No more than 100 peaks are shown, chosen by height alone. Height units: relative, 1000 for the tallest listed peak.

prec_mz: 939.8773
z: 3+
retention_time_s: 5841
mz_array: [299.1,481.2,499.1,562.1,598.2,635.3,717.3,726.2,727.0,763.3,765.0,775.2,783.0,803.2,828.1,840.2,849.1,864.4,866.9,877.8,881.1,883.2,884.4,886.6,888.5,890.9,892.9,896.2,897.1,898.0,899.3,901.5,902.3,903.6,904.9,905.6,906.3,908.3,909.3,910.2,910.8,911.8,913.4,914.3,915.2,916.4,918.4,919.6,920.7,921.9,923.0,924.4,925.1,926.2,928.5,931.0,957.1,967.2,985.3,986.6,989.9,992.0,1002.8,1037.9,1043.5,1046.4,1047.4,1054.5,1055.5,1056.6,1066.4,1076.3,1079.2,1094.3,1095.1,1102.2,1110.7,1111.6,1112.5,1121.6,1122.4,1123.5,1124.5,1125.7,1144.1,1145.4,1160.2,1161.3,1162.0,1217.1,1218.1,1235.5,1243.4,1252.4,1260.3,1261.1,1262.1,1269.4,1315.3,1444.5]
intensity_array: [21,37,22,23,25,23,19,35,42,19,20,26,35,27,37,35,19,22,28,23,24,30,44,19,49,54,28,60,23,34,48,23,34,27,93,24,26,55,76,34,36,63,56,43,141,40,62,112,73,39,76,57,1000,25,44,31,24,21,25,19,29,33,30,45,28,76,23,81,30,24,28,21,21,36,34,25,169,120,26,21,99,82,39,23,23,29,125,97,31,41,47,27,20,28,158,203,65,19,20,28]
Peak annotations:
ion	m/z
y10	1122.4
y16^2+	881.1
y18^2+	1002.8
y20^2+	1110.7
y21^2+	1160.2
y23^2+	1260.3
b5	598.2
b8-H2O	924.4
y10 iso1	1123.5
Possible peptides: {"[+57.0215]-LQSLVESQDLVISLLPYVLHPVVAK": "35%"}
Precursor neutral mass: 2816.610 Da

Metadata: Conditions of this sample: material: liver. Digestion: trypsin. MS/MS fragmentation: CID. Fragment m/z values are accurate only to about 0.5.